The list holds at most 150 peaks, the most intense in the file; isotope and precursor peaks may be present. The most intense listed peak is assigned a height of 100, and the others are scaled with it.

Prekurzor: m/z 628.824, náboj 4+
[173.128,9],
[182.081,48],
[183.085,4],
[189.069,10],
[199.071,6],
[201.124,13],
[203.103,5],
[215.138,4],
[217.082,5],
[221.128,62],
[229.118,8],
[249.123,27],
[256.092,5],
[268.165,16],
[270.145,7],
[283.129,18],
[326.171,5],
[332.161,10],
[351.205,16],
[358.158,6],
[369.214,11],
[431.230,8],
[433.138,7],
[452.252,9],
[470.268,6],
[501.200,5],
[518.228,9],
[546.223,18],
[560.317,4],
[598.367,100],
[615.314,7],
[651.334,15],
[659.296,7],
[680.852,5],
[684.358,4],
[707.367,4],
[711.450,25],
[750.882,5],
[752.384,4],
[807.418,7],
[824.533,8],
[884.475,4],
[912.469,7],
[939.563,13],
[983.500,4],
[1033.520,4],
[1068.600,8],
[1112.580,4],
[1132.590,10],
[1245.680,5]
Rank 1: TFTVTEKPEVIDASELTPAVTTY
Posterior probability: 90%
Chemical formula: C113H178N24O40; Theoretical neutral mass: 2511.2632 Da; Share of listed intensity explained: 45%; Bond coverage: 10 of 22; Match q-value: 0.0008; Protein: Immunoglobulin G-binding protein G (spg, P06654); Residues: 277-299; Species: Streptococcus sp.; Precursor neutral mass: 2511.267 Da; Order not shown by the fragments: T1-F2, T3-K7, P8-E9, A13-L16, P18-T21
Peak annotations:
y1	182.081
y1 isotope	183.085
a2	221.128
b2	249.123
internal PAV	268.165
internal TPA	270.145
y2	283.129
internal PEV	326.171
b3-18	332.161
internal TPAV	369.214
b4-18	431.230
y6	651.334
b12^2+	680.852
b13-18^2+	707.367
b14-18^2+	750.882
y7	752.384
b7	807.418
b9	1033.520
b10	1132.590
b11	1245.680

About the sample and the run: The material is from Mus musculus. Sample conditions: material: brain. Enzymatic digestion was performed using trypsin. MS instrument: Q Exactive.